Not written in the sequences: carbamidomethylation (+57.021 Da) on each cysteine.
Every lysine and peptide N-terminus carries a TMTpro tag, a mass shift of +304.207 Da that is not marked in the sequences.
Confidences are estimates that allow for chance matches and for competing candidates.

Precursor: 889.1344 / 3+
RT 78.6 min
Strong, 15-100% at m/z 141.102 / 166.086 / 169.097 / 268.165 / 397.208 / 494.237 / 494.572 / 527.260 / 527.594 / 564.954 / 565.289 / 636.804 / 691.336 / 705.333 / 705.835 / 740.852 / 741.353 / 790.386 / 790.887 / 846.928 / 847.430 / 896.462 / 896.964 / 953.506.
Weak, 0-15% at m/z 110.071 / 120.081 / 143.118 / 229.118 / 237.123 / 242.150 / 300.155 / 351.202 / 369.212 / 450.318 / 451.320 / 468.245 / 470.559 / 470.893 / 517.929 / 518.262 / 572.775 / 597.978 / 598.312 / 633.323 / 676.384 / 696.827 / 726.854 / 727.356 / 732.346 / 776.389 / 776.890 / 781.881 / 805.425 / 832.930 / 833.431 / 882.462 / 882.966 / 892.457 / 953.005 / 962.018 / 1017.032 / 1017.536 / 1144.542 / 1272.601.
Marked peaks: 110.071 imm H; 120.081 imm F; 166.086 y1+; 237.123 y2+; 268.165 internal PAV; 300.155 internal AVE; 397.208 internal PAVE; 468.245 internal PAVEA; 518.262 y5-H2O+; 572.775 b7++; 633.323 y6+; 636.804 b8++; 676.384 b3+; 696.827 b9-NH3++; 705.333 b9++; 705.835 b9++ M+1; 740.852 b10++; 741.353 b10++ M+1; 790.386 b11++; 790.887 b11++ M+1; 805.425 b4+; 846.928 b12++; 847.430 b12++ M+1; 892.457 b5+; 896.462 b13++; 896.964 b13++ M+1; 953.005 b14++; 953.506 b14++ M+1; 1017.032 b15++; 1144.542 b7+; 1272.601 b8+
Proposed sequence: ELEESHDQHAVLVLQPAVEAF
Chance of being right: 99%
Share of listed intensity explained: 66%
Backbone bonds with an ion: 14 of 20
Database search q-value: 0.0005
Protein: E3 ubiquitin-protein ligase HUWE1 (HUWE1, Q7Z6Z7)
Precursor neutral mass: 2664.381 Da
Peptide ends: one end was not made by the enzyme
Order not shown by the fragments: E1-E3, H6-D7, P16-E19

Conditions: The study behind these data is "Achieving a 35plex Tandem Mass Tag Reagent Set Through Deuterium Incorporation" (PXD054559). Species of origin: Homo sapiens. Experimental condition: material: cells. The protease here was trypsin. Fragmentation: HCD.